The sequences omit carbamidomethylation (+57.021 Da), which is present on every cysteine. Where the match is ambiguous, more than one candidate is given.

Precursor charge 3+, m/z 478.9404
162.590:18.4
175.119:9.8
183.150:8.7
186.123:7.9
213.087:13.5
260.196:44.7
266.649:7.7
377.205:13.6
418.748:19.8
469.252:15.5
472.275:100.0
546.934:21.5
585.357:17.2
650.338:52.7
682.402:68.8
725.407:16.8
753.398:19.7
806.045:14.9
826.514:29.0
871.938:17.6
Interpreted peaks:
186.123	a2
213.087	int. PD
260.196	y2
377.205	b7 2+
469.252	int. RPTN
472.275	y4
585.357	y5
682.402	y6
725.407	a7
753.398	b7
Call: NVRPTNAPLPDLK
Reliability: very likely
Chemical formula: C63H107N19O19
Bonds covered: 4 of 12
Neutral mass: 1433.799 Da
Order not fixed by the main ion series: N1-A7, P10-D11, L12-K13

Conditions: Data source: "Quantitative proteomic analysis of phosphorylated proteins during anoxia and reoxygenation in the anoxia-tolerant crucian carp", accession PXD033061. Organism(s): Carassius carassius. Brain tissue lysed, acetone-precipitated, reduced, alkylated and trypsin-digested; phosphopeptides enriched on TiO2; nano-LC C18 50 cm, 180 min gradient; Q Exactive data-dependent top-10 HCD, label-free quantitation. Experimental condition: material: brain; extract: phosphopeptides (TiO2 enrichment). The sample was digested using trypsin. Instrument | Q Exactive.